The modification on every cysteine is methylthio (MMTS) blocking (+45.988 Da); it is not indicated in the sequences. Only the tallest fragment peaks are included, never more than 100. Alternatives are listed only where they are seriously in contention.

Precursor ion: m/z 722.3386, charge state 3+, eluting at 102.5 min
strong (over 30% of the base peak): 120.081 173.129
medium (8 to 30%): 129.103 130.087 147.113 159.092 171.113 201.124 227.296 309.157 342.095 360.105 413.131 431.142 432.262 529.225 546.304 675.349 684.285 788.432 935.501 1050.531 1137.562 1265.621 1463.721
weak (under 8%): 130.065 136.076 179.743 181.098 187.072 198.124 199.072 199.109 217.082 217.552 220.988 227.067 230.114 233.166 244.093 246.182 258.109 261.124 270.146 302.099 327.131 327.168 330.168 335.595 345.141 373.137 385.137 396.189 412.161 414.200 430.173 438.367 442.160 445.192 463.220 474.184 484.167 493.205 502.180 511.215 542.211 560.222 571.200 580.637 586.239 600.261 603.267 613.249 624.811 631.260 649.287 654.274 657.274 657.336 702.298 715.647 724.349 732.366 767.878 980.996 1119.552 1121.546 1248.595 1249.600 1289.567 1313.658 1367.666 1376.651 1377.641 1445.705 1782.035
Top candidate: SIEDDAAPTQSDFIENWVK
Conf.: 0.99
Molecular formula: C95H141N23O35
Precursor mass error: -1.0 ppm
Matched intensity: 77%
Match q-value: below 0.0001
Observed mass: 2163.994 Da
Order taken from the database: S1-I2, P8-T9
Explained peaks: immonium F (120.081), y1-H2O (129.103), y1-NH3 (130.087), y1 (147.113), immonium W (159.092), internal PT-CO (171.113), a2 (173.129), internal PT-H2O (181.098), internal DA (187.072), internal PT (199.109), b2 (201.124), internal TQ (230.114), internal EN (244.093), y2 (246.182), internal DAA (258.109), internal APT (270.146), internal DDA (302.099), internal PTQ-H2O (309.157), internal PTQ (327.168), b3 (330.168), internal EDD-H2O (342.095), internal EDD (360.105), internal DDAA (373.137), internal ENW-H2O (412.161), internal PTQS (414.200), internal ENW (430.173), internal EDDA (431.142), y3 (432.262), b4 (445.192), internal SDFI (463.220), internal PTQSD (529.225), b5-H2O (542.211), y4 (546.304), b5 (560.222), a6 (603.267), b6-H2O (613.249), b6 (631.260), y5-H2O (657.336), y5 (675.349), b7-H2O (684.285), b7 (702.298), y12²⁺ (732.366), y13²⁺ (767.878), y6 (788.432), y7 (935.501), y8 (1050.531), y9-H2O (1119.552), y9 (1137.562), y10-NH3 (1248.595), y10-NH3 M+1 (1249.600), y10 (1265.621), y12-H2O (1445.705), y12 (1463.721)

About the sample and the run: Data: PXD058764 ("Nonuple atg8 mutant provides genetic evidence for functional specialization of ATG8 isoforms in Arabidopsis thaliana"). Origin (species): Arabidopsis thaliana. The sample: strain: Col-0; material: seedlings, 7-day-old; extract: streptavidin pull-down of biotinylated proteins, on-bead trypsin digest. Enzyme used for proteolysis: trypsin. The instrument in this experiment was Orbitrap Exploris 480; ions were fragmented by HCD.